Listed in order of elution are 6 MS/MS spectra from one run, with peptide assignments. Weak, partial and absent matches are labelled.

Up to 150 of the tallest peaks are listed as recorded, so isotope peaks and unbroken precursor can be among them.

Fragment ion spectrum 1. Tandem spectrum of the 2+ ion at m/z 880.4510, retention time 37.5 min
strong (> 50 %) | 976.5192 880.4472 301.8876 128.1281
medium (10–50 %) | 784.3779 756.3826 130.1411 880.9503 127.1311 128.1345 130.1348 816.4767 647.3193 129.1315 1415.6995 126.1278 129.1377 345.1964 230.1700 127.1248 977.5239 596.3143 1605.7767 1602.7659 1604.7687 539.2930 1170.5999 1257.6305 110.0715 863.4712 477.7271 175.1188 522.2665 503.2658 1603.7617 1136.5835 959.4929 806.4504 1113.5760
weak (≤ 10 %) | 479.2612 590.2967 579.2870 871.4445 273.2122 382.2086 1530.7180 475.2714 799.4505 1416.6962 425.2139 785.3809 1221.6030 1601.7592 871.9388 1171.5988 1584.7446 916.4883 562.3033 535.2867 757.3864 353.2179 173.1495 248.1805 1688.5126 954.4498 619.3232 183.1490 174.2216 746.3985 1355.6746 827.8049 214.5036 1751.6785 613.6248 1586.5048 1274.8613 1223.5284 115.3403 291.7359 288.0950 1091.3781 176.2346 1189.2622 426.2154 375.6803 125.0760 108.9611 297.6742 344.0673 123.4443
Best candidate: [TMT6plex]-DGTSGHP[Oxidation]GPIGPP[Oxidation]GPR
Probability: 70%
Other contenders: something unlisted - 30%
Annotation:
y1 +R 175.12
y5 539.29
y6 +G 596.31
y8 +PI 806.45
y9 +G 863.47
y10 +P[Oxidation] 976.52
y11 +H 1113.58
y12 +G 1170.60
y13 +S 1257.63
y15 +GT 1415.70
b1 +[TMT6plex]-D 345.20
b3 +GT 503.27
b4 +S 590.30
b5 +G 647.32
b6 +H 784.38
b8 +P[Oxidation]G 954.45
b8++ 477.73
b11 +PIG 1221.60
y4-NH3 425.21
y5-NH3 522.27
y6-NH3 579.29
y10-NH3 959.49
a3 475.27
a4 562.30
a5 619.32
a6 756.38
p-H2O++ 871.44
p++ 880.45
P[Oxidation]GPIGP internal 535.29
imm(H) 110.07
cleaved tag 230.17
reporter ion 126.13
reporter ion 127.12
reporter ion 127.13
reporter ion 128.13
reporter ion 128.13
reporter ion 129.13
reporter ion 129.14
reporter ion 130.13
reporter ion 130.14
y4-NH3 isotope 426.22
a6 isotope 757.39
b6 isotope 785.38
p-H2O++ isotope 871.94
p++ isotope 880.95
y10 isotope 977.52
y12 isotope 1171.60
y15 isotope 1416.70

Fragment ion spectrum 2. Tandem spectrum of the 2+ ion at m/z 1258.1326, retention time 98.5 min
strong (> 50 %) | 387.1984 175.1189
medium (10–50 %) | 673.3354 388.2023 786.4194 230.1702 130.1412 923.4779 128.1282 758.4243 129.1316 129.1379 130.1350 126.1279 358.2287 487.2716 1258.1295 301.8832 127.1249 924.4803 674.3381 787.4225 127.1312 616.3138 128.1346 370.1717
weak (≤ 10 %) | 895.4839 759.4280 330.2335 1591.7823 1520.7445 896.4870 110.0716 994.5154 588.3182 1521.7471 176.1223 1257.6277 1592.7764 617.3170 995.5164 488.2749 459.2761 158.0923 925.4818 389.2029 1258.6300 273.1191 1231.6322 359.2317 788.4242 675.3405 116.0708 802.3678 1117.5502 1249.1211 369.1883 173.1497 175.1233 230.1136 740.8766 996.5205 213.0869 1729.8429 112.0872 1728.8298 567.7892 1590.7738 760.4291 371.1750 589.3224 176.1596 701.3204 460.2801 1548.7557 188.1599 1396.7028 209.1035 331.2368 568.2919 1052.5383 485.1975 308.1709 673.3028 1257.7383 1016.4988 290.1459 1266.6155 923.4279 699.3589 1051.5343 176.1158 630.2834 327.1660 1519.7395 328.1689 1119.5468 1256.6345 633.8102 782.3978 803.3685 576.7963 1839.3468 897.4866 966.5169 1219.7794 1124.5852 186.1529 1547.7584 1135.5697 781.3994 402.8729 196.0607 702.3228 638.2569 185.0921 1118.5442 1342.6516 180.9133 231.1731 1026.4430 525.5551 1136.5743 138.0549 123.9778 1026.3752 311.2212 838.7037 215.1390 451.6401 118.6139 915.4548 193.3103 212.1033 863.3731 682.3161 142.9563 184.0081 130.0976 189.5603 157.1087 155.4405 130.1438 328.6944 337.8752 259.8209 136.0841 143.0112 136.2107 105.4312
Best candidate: [TMT6plex]-QEEGLHAGTMLTTLTAQDPDR picked at isotope +2
Probability: 99%
Mods: a TMT 6/10/11-plex tag on the N-terminus; Chemical formula: C102[13C]4H174N29[15N]O38S; Calculated mass: 2512.2431 Da; Cleavages seen: 17 of 20; From protein: Cadherin-2 (Cdh2, P15116); Protein's organism: Mus musculus; Order not shown by the fragments: T9-L11, Q17-D18
Annotation:
y1 +R 175.12
y2 +D 290.15
y3 +P 387.20
y5 +QD 630.28
y6 +A 701.32
y7 +T 802.37
y8 +L 915.45
y9 +T 1016.50
y10 +T 1117.55
y14 1519.74
y15 +A 1590.77
b1 +[TMT6plex]-Q 358.23
b2 +E 487.27
b3 +E 616.31
b4 +G 673.34
b5 +L 786.42
b6 +H 923.48
b7 +A 994.52
b8 +G 1051.53
b11 +TML 1396.70
y1-H2O 157.11
y1-NH3 158.09
y2-NH3 273.12
y3-H2O 369.19
y3-NH3 370.17
y4-NH3 485.20
a1 330.23
a2 459.28
a3 588.32
a5 758.42
a6 895.48
a7 966.52
DP-CO internal 185.09
HA internal 209.10
AGT-H2O internal 212.10
DP internal 213.09
LT internal 215.14
AGT internal 230.11
GLH internal 308.17
imm(H) 110.07
imm(R-NH3) 112.09
cleaved tag 230.17
reporter ion 126.13
reporter ion 127.12
reporter ion 127.13
reporter ion 128.13
reporter ion 128.13
reporter ion 129.13
reporter ion 129.14
reporter ion 130.14
reporter ion 130.14
reporter ion 130.14
y1 isotope 176.12
cleaved tag isotope 231.17
a1 isotope 331.24
b1 isotope 359.23
y3-NH3 isotope 371.18
y3 isotope 388.20
y3 2nd isotope 389.20
a2 isotope 460.28
b2 isotope 488.27
a3 isotope 589.32
b3 isotope 617.32
b4 isotope 674.34
b4 2nd isotope 675.34
y6 isotope 702.32
a5 isotope 759.43
a5 2nd isotope 760.43
b5 isotope 787.42
b5 2nd isotope 788.42
y7 isotope 803.37
a6 isotope 896.49
a6 2nd isotope 897.49
b6 isotope 924.48
b6 2nd isotope 925.48
b7 isotope 995.52
b7 2nd isotope 996.52
b8 isotope 1052.54
y10 isotope 1118.54
y10 2nd isotope 1119.55
y14 isotope 1520.74
y14 2nd isotope 1521.75
y15 isotope 1591.78
y15 2nd isotope 1592.78

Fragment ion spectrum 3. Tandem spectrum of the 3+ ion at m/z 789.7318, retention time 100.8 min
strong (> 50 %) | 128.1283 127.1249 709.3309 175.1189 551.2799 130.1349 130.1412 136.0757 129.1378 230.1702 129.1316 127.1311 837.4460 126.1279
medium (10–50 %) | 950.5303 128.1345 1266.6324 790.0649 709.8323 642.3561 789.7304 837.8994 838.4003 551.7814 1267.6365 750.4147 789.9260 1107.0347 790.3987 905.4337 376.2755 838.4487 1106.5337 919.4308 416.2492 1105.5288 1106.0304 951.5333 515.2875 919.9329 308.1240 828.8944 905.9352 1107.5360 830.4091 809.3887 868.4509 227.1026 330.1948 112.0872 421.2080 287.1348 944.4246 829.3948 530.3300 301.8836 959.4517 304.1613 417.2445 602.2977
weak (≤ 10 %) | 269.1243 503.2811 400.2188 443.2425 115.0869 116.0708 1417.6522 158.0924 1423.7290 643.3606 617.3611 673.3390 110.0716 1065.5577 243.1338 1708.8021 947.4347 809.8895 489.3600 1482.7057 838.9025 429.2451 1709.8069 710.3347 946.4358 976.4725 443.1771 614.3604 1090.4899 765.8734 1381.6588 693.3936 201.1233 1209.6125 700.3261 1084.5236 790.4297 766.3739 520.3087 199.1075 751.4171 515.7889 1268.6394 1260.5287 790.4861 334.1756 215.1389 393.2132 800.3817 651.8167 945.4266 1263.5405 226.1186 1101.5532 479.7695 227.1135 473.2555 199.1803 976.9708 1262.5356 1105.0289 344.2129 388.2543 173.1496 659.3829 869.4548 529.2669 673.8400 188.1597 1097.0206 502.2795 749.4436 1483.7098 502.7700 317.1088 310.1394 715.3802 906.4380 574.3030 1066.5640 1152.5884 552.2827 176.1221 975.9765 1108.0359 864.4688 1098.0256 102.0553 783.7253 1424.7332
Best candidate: [TMT6plex]-WSRPETDGGSDISGYIIER
Probability: 99%
Mods: a TMT 6/10/11-plex tag on the N-terminus; Chemical formula: C100[13C]4H160N27[15N]O35; Calculated mass: 2366.1705 Da; Cleavages seen: 17 of 18; From protein: Titin (Ttn, A2ASS6); Protein's organism: Mus musculus; Order not shown by the fragments: P4-E5
Annotation:
y1 +R 175.12
y2 +E 304.16
y3 +I 417.24
y4 +I 530.33
y5 +Y 693.39
y6 +G 750.41
y7 +S 837.45
y8 +I 950.53
y9 +D 1065.56
y10 +S 1152.59
y11 +G 1209.61
y12 +G 1266.63
y13 +D 1381.66
y14 +T 1482.71
y16 +PE 1708.80
y18++ +SR 976.47
b1 +[TMT6plex]-W 416.25
b2 +S 503.28
b3 +R 659.38
b3++ 330.19
b5++ +PE 443.24
b7 +TD 1101.55
b7++ 551.28
b10++ +GGS 651.82
b11 +D 1417.65
b11++ 709.33
b12++ +I 765.87
b13++ +S 809.39
b14++ +G 837.90
b15++ +Y 919.43
b16++ +I 975.98
y1-NH3 158.09
y2-NH3 287.13
y3-NH3 400.22
b3-NH3 642.36
b5-NH3 868.45
b7-NH3 1084.52
b11-H2O++ 700.33
b13-H2O++ 800.38
b14-H2O++ 828.89
a1 388.25
p-H2O+++ 783.73
p+++ 789.73
PE-CO internal 199.11
IS internal 201.12
IE-CO internal 215.14
PE internal 227.10
IE internal 243.13
SGY internal 308.12
DGGS internal 317.11
GYI internal 334.18
ISGY internal 421.21
PETD internal 443.18
imm(E) 102.06
imm(R-NH3) 112.09
imm(Y) 136.08
cleaved tag 230.17
reporter ion 126.13
reporter ion 127.12
reporter ion 127.13
reporter ion 128.13
reporter ion 128.13
reporter ion 129.13
reporter ion 129.14
reporter ion 130.13
reporter ion 130.14
y1 isotope 176.12
b7++ isotope 551.78
b7++ 2nd isotope 552.28
b3-NH3 isotope 643.36
b11++ isotope 709.83
b11++ 2nd isotope 710.33
y6 isotope 751.42
b12++ isotope 766.37
p+++ isotope 790.06
p+++ 2nd isotope 790.40
b13++ isotope 809.89
b14-H2O++ isotope 829.39
b14++ isotope 838.40
y7 isotope 838.45
b14++ 2nd isotope 838.90
b5-NH3 isotope 869.45
b15++ isotope 919.93
y8 isotope 951.53
y18++ isotope 976.97
y9 isotope 1066.56
y12 isotope 1267.64
y12 2nd isotope 1268.64
y14 isotope 1483.71
y16 isotope 1709.81

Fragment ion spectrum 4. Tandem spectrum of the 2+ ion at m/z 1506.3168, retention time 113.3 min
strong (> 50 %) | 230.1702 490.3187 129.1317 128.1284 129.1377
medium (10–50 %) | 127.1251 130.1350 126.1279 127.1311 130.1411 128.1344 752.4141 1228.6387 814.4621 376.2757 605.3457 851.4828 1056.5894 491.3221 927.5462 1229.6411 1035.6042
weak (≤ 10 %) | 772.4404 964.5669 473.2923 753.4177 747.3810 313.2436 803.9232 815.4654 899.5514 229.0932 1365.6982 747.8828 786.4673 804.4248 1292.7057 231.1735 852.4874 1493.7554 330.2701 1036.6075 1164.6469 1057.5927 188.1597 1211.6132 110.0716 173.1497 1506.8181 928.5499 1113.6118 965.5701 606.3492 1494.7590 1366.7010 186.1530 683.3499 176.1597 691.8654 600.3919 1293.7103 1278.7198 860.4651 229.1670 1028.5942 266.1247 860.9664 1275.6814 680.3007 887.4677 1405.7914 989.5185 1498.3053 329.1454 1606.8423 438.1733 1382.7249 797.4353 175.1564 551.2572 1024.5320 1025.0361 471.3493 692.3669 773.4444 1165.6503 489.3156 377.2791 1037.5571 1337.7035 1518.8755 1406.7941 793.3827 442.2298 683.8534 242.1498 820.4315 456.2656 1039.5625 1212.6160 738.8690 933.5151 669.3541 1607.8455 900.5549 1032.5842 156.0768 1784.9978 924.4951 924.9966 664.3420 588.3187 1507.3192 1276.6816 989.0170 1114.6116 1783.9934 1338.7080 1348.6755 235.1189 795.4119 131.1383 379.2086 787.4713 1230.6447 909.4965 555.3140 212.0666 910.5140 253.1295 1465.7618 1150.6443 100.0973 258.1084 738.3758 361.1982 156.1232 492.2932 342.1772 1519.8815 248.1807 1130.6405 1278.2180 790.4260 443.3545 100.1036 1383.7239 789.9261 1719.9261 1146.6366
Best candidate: NNIDK[TMT6plex]LEGDHQLIQEALVFDNK[TMT6plex]
Probability: 99%
Mods: a TMT 6/10/11-plex tag on K5 and a TMT 6/10/11-plex tag on K22; Chemical formula: C127[13C]8H217N33[15N]2O42; Calculated mass: 3010.6129 Da; Cleavages seen: 20 of 21; From protein: Alpha-actinin-2 (Actn2, Q9JI91); Protein's organism: Mus musculus; Order not shown by the fragments: none
Annotation:
y1 +K[TMT6plex] 376.28
y2 +N 490.32
y3 +D 605.35
y4 +F 752.41
y5 +V 851.48
y6 +L 964.57
y7 +A 1035.60
y8 +E 1164.65
y9 +Q 1292.71
y10 +I 1405.79
y11 +L 1518.88
y13 +HQ 1783.99
y18++ 1278.22
b2 +NN 229.09
b3 +I 342.18
b5 +DK[TMT6plex] 814.46
b6 +L 927.55
b7 +E 1056.59
b8 +G 1113.61
b9 +D 1228.64
b10 +H 1365.70
b11 +Q 1493.76
b11++ 747.38
b12 +L 1606.84
b12++ 803.92
b13 +I 1719.93
b13++ 860.47
b14++ +Q 924.50
b15++ +E 989.02
b16++ +A 1024.53
y2-NH3 473.29
y3-NH3 588.32
y8-H2O 1146.64
y9-NH3 1275.68
b2-NH3 212.07
b5-NH3 797.44
b6-NH3 910.51
b7-NH3 1039.56
b9-NH3 1211.61
b10-NH3 1348.68
b11-H2O++ 738.38
b11-NH3++ 738.87
b12-NH3++ 795.41
a5 786.47
a6 899.55
a7 1028.59
a10 1337.70
a11 1465.76
QL internal 242.15
QE internal 258.11
HQ internal 266.12
QEA internal 329.15
HQL internal 379.21
GDHQ internal 438.17
IQEA internal 442.23
K[TMT6plex]L-CO internal 443.35
K[TMT6plex]L internal 471.35
HQLI internal 492.29
K[TMT6plex]LE internal 600.39
imm(H) 110.07
cleaved tag 230.17
reporter ion 126.13
reporter ion 127.13
reporter ion 127.13
reporter ion 128.13
reporter ion 128.13
reporter ion 129.13
reporter ion 129.14
reporter ion 130.14
reporter ion 130.14
reporter ion 131.14
cleaved tag isotope 231.17
y1 isotope 377.28
y2 isotope 491.32
y3 isotope 606.35
b11++ isotope 747.88
y4 isotope 753.42
a5 isotope 787.47
b12++ isotope 804.42
b5 isotope 815.47
y5 isotope 852.49
b13++ isotope 860.97
a6 isotope 900.55
b14++ isotope 925.00
b6 isotope 928.55
y6 isotope 965.57
b15++ isotope 989.52
b16++ isotope 1025.04
y7 isotope 1036.61
b7 isotope 1057.59
b8 isotope 1114.61
y8 isotope 1165.65
b9-NH3 isotope 1212.62
b9 isotope 1229.64
b9 2nd isotope 1230.64
y9-NH3 isotope 1276.68
y18++ isotope 1278.72
y9 isotope 1293.71
a10 isotope 1338.71
b10 isotope 1366.70
y10 isotope 1406.79
b11 isotope 1494.76
y11 isotope 1519.88
b12 isotope 1607.85
y13 isotope 1785.00

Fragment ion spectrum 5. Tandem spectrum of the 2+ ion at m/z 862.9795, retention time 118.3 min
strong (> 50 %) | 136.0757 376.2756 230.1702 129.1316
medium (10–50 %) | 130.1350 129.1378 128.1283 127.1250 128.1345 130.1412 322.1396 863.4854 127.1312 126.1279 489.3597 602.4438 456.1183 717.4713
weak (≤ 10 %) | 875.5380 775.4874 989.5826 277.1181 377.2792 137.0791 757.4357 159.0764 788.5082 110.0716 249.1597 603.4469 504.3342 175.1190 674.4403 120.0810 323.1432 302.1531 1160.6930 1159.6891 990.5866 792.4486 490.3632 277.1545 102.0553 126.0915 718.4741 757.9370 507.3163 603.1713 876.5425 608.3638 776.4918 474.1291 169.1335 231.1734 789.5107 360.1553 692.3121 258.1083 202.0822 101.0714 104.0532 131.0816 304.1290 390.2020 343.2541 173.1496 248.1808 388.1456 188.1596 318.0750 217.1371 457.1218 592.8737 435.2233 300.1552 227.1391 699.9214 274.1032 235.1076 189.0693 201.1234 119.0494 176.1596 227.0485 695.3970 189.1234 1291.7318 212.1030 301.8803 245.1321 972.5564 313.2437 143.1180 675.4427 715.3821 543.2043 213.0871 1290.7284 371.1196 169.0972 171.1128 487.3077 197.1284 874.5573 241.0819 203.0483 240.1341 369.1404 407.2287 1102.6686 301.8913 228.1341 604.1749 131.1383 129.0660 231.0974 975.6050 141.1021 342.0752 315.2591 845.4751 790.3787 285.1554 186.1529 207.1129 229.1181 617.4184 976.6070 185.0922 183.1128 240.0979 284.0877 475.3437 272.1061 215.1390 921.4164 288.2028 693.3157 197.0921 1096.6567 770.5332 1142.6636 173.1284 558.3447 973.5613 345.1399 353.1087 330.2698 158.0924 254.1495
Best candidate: SAYLMGLNSADLLK[TMT6plex]
Probability: 99%
Mods: a TMT 6/10/11-plex tag on K14; Chemical formula: C74[13C]4H130N17[15N]O23S; Calculated mass: 1723.9381 Da; Cleavages seen: 12 of 13; Order not shown by the fragments: S1-A2
Annotation:
y1 +K[TMT6plex] 376.28
y2 +L 489.36
y3 +L 602.44
y4 +D 717.47
y5 +A 788.51
y6 +S 875.54
y7 +N 989.58
y8 +L 1102.67
y9 +G 1159.69
y10 +M 1290.73
b2 +SA 159.08
b3 +Y 322.14
b4 +L 435.22
y7-NH3 972.56
y9-NH3 1142.66
b3-H2O 304.13
a4 407.23
GL-CO internal 143.12
GL internal 171.11
MG internal 189.07
DL-CO internal 201.12
NS internal 202.08
AY-CO internal 207.11
LM-CO internal 217.14
LN internal 228.13
DL internal 229.12
AY internal 235.11
LM internal 245.13
YL-CO internal 249.16
SAD internal 274.10
YL internal 277.15
GLN internal 285.16
ADL internal 300.16
LMG internal 302.15
NSAD internal 388.15
imm(M) 104.05
imm(Y) 136.08
cleaved tag 230.17
reporter ion 126.13
reporter ion 127.13
reporter ion 127.13
reporter ion 128.13
reporter ion 128.13
reporter ion 129.13
reporter ion 129.14
reporter ion 130.14
reporter ion 130.14
reporter ion 131.14
imm(Y) isotope 137.08
cleaved tag isotope 231.17
b3 isotope 323.14
y1 isotope 377.28
y2 isotope 490.36
y3 isotope 603.45
y4 isotope 718.47
y5 isotope 789.51
y6 isotope 876.54
y7-NH3 isotope 973.56
y7 isotope 990.59
y9 isotope 1160.69
y10 isotope 1291.73

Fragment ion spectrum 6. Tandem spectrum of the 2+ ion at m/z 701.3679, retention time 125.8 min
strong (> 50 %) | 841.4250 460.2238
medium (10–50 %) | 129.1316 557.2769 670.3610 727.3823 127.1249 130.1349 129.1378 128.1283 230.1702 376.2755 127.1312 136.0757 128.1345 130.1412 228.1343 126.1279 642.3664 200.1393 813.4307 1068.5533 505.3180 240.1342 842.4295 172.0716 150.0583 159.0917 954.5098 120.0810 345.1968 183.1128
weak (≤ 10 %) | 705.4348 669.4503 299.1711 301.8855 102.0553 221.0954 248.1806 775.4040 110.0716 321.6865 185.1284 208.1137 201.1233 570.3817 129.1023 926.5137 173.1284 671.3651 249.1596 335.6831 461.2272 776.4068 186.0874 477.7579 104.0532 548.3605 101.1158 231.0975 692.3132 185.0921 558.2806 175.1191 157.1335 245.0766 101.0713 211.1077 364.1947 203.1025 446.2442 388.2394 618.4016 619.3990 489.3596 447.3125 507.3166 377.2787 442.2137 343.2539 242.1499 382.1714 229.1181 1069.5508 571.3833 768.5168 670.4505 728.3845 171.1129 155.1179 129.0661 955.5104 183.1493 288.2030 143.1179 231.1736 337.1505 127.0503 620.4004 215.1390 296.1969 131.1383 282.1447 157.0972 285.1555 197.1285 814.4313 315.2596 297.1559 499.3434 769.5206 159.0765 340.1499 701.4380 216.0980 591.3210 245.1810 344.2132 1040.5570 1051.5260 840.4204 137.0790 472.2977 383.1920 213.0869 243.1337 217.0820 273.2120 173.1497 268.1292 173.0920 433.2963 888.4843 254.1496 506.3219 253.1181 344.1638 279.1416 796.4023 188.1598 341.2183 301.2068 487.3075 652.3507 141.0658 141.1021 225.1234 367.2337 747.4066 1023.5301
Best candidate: [TMT6plex]-DDPIGNINLAM
Probability: 99%
Mods: a TMT 6/10/11-plex tag on the N-terminus; Chemical formula: C57[13C]4H101N14[15N]O20S; Calculated mass: 1400.7173 Da; Cleavages seen: 10 of 10; From protein: Alpha-actinin-2 (Actn2, Q9JI91); Protein's organism: Mus musculus; Order not shown by the fragments: none
Annotation:
y1 +M 150.06
y2 +A 221.10
b1 +[TMT6plex]-D 345.20
b2 +D 460.22
b3 +P 557.28
b4 +I 670.36
b5 +G 727.38
b6 +N 841.43
b7 +I 954.51
b8 +N 1068.55
b2-H2O 442.21
b4-H2O 652.35
b8-NH3 1051.53
a4 642.37
a6 813.43
a7 926.51
a8 1040.56
IGN internal 285.16
NLA internal 299.17
INL internal 341.22
DPIG internal 383.19
imm(M) 104.05
cleaved tag 230.17
reporter ion 126.13
reporter ion 127.12
reporter ion 127.13
reporter ion 128.13
reporter ion 128.13
reporter ion 129.13
reporter ion 129.14
reporter ion 130.13
reporter ion 130.14
reporter ion 131.14
cleaved tag isotope 231.17
b2 isotope 461.23
b3 isotope 558.28
b4 isotope 671.37
b5 isotope 728.38
a6 isotope 814.43
b6 isotope 842.43
b7 isotope 955.51
b8 isotope 1069.55

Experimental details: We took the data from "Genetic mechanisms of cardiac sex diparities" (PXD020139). The specimen is from Mus musculus. The study examines sex differences in mouse heart proteomes across the genetically diverse Collaborative Cross founder strains, in four core genotypes mice separating hormonal from chromosomal effects, and in embryonic day 9.5 hearts. Adult hearts were quantified with TMT 10-plex sets mixing sexes and strains or genotypes; embryonic hearts were analysed label-free. Hearts lysed with or without subcellular fractionation, reduced (TCEP), alkylated (CAM), methanol/chloroform precipitated, trypsin digested, TMT 10-plex labelled (adult) or label-free (e9.5), StageTip or high-pH reversed-phase fractionated into 10 fractions, LC-MS/MS on Q Exactive HF. Sample conditions: material: heart; mixed conditions: sexes and strains or genotypes in one TMT set; fraction: 3. Enzymatic digestion was performed using trypsin. Spectra were recorded on Q Exactive HF using HCD fragmentation.